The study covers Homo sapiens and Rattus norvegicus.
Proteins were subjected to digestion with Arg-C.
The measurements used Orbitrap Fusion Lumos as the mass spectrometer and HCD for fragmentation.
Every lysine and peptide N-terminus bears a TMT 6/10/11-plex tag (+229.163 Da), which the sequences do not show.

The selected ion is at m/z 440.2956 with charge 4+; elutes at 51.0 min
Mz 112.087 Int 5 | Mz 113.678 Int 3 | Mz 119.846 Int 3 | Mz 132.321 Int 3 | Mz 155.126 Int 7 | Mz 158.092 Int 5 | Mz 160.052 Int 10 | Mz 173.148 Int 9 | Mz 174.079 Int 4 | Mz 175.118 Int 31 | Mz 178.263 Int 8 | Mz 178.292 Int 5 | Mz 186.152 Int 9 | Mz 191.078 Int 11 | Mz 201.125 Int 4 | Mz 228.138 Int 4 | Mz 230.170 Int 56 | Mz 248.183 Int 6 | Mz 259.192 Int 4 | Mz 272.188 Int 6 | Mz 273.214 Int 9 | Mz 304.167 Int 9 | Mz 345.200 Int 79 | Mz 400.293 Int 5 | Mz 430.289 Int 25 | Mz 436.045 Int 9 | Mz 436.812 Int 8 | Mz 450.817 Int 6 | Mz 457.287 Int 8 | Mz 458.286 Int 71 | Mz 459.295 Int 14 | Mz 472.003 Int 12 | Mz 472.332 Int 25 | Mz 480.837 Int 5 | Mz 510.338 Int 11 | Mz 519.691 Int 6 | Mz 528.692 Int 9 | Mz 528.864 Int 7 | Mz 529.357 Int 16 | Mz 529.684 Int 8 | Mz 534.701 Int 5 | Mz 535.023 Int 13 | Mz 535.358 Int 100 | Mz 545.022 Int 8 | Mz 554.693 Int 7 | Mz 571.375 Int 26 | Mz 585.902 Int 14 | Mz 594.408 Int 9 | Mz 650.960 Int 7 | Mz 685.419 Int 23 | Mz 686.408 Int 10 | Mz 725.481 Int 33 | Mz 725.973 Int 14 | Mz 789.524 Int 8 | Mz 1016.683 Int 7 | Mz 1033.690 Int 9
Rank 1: DLINLAKKR
Probability correct: 98%
Chemical formula: C71[13C]12H147N18[15N]3O19; Theoretical neutral mass: 1757.1496 Da; Error: +2.1 ppm; Matched intensity: 52%; Bond coverage: 6 of 8; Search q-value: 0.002; Neutral mass: 1757.153 Da; Residues the ladder does not order: A6-K8
Ions assigned: 112.087 imm. R-17; 158.092 y1-17; 175.118 y1; 228.138 int. IN; 230.170 intact tag; 345.200 b1; 430.289 a2; 436.045 precursor-17^4+; 436.812 y3-17^2+; 458.286 b2; 472.003 y8^3+; 472.332 y4-17^2+; 480.837 y4^2+; 528.692 b8^3+; 528.864 y5-17^2+; 571.375 b3; 585.902 y6-17^2+; 594.408 y6^2+; 650.960 y7^2+; 685.419 b4